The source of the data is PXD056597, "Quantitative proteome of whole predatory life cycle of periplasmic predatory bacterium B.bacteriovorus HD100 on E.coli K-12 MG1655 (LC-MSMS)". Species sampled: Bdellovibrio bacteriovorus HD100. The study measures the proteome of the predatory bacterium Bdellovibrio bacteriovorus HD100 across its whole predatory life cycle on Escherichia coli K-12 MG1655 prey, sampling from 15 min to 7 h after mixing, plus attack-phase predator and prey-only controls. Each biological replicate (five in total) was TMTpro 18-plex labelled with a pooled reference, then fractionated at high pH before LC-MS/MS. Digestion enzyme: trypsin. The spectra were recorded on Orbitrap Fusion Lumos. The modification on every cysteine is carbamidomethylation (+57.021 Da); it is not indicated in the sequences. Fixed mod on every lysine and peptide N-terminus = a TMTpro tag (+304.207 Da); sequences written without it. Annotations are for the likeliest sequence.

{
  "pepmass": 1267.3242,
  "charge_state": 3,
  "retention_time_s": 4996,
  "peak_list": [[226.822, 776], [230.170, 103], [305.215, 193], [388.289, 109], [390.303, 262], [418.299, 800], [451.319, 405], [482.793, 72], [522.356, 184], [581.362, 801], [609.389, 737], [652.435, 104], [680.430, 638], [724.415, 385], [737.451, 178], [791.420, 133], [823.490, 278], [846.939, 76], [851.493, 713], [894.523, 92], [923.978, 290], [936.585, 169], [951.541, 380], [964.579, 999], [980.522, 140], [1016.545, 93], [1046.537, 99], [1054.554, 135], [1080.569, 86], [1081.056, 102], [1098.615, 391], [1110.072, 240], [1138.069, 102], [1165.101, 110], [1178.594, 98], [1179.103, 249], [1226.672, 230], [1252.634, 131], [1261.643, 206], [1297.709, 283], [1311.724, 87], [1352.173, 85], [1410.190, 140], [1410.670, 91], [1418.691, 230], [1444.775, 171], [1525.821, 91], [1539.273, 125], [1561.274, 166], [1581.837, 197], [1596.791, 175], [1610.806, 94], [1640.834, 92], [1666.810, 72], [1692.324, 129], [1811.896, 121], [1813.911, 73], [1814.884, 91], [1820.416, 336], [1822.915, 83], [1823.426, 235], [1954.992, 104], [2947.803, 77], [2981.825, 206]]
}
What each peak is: y1+ +K = 451.319 | y2+ +A = 522.356 | y3+ +S = 609.389 | y4+ +D = 724.415 | y5+ +V = 823.490 | y6+ +A = 894.523 | y7+ +G = 951.541 | y8+ +F = 1098.615 | y9+ +Q = 1226.672 | y10+ +A = 1297.709 | y11+ +F = 1444.775 | y12+ +H = 1581.837 | y12++ = 791.420 | y14++ +HQ = 923.978 | y15++ +L = 980.522 | y17++ +EA = 1080.569 | y18++ +D = 1138.069 | y23++ = 1418.691 | b1+ +L = 418.299 | b2+ +Y = 581.362 | b3+ +V = 680.430 | b4+ +G = 737.451 | b5+ +N = 851.493 | b6+ +L = 964.579 | b9+ +PYS = 1311.724 | b11+ +VD = 1525.821 | b12+ +D = 1640.834 | b17++ = 1110.072 | b18++ +H = 1178.594 | y13-NH3++ = 846.939 | y23-NH3++ = 1410.190 | b14-H2O+ = 1822.915 | b28-NH3++ = 1666.810 | a1+ = 390.303 | a3+ = 652.435 | a6+ = 936.585 | precursor-NH3+++ = 1261.643 | cleaved tag = 305.215 | b18++ isotope = 1179.103
Possible peptides:
1. LYVGNLPYSVDDEALHQHFAQFGAVDSAK: near certain, 99%
Chemical formula: C161[13C]14H261N39[15N]4O51 | Error: +0.1 ppm | Matched intensity: 74% | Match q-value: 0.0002 | Source protein: RNA-binding protein (rbp, Q6MQW4) | Position in protein: 5-33 | Taxon: Bdellovibrio bacteriovorus | Precursor neutral mass: 3798.951 Da